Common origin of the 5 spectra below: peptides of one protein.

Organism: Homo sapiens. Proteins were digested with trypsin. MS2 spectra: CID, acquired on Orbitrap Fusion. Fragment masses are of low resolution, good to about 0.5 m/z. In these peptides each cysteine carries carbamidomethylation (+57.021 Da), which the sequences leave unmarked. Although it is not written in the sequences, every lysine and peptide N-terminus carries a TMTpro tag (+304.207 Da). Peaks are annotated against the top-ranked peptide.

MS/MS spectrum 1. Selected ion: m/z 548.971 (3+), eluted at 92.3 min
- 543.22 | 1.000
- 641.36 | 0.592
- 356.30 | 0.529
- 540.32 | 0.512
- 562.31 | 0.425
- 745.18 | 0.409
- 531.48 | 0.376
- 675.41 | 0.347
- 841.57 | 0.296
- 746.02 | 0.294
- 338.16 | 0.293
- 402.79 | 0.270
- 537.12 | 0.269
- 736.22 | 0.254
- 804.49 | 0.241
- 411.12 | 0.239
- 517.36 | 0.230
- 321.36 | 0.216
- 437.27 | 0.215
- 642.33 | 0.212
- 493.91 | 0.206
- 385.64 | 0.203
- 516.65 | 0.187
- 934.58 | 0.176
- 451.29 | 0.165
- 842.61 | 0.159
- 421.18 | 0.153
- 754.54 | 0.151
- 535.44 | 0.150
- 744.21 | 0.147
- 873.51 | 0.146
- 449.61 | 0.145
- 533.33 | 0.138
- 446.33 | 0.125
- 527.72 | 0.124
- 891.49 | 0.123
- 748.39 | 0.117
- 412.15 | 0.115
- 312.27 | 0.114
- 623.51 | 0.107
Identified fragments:
precursor-H2O+++ 543.22
y5+ 641.36
y4+ 540.32
b2+ 562.31
b3+ 675.41
y7+ 841.57
b10++ 736.22
b4+ 804.49
y5++ 321.36
b5-H2O++ 437.27
y5+ isotope 642.33
b6-H2O++ 493.91
y7+ isotope 842.61
y7++ 421.18
y6+ 754.54
b5-H2O+ 873.51
b5++ 446.33
b5+ 891.49
y2+ 312.27
Leading candidate: EQIESLTEVHR
Posterior probability: 0.99
Also possible: n/a

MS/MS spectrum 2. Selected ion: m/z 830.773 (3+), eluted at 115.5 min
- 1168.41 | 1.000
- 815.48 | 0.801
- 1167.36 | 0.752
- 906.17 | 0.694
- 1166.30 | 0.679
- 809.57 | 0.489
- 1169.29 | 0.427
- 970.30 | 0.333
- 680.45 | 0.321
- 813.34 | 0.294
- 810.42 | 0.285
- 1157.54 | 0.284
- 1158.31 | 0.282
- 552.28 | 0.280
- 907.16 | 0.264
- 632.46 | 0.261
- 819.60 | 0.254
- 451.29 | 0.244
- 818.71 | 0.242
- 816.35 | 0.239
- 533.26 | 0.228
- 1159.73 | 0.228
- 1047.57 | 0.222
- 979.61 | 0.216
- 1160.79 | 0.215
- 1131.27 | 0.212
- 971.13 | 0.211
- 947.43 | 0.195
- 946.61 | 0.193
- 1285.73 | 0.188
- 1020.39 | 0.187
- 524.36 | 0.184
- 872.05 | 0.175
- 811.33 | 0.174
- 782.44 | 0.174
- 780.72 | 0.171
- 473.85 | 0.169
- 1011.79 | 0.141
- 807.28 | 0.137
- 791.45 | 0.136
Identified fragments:
b13++ 906.17
y4+ 809.57
b14++ 970.30
y3+ 680.45
y4+ isotope 810.42
b7+ 1157.54
y2+ 552.28
b3+ 632.46
y1+ 451.29
b2+ 533.26
y6+ 1047.57
y14++ 979.61
y5+ 946.61
b8+ 1285.73
b15++ 1020.39
y6++ 524.36
y5++ 473.85
y4-H2O+ 791.45
Leading candidate: LDVFQSYQSATHEQTK
Posterior probability: 0.99
Also possible: n/a

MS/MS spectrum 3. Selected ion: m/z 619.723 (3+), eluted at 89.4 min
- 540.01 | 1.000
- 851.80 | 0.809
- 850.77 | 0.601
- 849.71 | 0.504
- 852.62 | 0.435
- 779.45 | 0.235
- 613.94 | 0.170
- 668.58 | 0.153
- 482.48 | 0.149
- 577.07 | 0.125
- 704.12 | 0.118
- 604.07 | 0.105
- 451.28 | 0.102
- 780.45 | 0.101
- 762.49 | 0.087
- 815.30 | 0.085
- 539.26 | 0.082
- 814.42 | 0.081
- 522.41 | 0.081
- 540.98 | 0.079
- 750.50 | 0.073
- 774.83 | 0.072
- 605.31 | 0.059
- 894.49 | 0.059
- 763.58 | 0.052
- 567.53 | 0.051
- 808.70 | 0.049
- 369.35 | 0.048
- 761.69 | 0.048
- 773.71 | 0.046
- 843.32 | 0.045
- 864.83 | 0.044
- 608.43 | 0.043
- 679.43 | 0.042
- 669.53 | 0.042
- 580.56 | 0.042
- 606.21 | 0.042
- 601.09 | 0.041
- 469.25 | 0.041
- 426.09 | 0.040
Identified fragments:
b4++ 540.01
b2+ 850.77
y4+ 779.45
precursor-H2O+++ 613.94
b6++ 668.58
b3++ 482.48
b7++ 704.12
b5++ 604.07
y1+ 451.28
y4+ isotope 780.45
y2+ 522.41
y5+ 894.49
b1++ 369.35
Leading candidate: KLLDQEAK
Posterior probability: 0.99
Also possible: n/a

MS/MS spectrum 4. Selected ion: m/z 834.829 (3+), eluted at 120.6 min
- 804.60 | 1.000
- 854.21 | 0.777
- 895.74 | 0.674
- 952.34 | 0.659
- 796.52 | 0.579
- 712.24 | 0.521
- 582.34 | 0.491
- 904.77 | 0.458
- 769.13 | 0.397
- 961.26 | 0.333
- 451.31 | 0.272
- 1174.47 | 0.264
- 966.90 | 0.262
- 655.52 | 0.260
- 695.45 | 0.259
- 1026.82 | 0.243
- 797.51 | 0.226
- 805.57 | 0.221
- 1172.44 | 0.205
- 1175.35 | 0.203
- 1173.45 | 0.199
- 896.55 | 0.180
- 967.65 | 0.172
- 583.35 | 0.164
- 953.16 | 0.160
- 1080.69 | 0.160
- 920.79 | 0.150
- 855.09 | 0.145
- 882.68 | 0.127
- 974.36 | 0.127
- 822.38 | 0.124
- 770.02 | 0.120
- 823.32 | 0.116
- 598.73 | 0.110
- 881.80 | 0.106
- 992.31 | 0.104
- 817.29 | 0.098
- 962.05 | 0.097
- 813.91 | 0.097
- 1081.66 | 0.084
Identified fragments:
b9++ 804.60
b10++ 854.21
y5+ or b11-H2O++ 895.74
y4+ 796.52
b7++ 712.24
y2+ 582.34
b11++ 904.77
b8++ 769.13
b12++ 961.26
y1+ 451.31
b6++ 655.52
y3+ 695.45
b13++ 1026.82
y4+ isotope 797.51
y2+ isotope 583.35
y7+ 1080.69
y7+ isotope 1081.66
Leading candidate: KELSENINAVTLMK
Posterior probability: 0.99
Also possible: n/a

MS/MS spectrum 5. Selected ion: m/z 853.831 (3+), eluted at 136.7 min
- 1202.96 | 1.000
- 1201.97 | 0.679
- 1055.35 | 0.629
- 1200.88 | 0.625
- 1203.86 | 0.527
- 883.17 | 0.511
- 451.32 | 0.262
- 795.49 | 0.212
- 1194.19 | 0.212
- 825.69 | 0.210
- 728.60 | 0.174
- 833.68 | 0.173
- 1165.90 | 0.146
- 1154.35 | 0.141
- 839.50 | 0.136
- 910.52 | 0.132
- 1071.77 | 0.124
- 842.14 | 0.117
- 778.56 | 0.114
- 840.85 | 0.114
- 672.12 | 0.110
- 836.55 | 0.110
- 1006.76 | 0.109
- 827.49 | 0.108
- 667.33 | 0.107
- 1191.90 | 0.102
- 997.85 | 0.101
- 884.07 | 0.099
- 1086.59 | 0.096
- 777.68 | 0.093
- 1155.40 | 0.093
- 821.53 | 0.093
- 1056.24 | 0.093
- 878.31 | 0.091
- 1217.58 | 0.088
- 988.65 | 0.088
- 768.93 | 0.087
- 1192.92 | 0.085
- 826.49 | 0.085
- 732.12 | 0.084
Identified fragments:
b13++ 1055.35
b10++ 883.17
y1+ 451.32
y4+ 795.49
b9++ 825.69
y7++ 728.60
y5+ 910.52
y13++ 1071.77
y6++ or y12+++ 672.12
y3+ 667.33
b12++ 997.85
b7-H2O+ 1086.59
y9++ 821.53
y10++ 878.31
b8+ 1217.58
Leading candidate: LEEELSVLKDQTDK
Posterior probability: 0.99
Also possible: n/a

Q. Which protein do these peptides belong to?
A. Golgin subfamily A member 4 (GOLGA4, Q13439).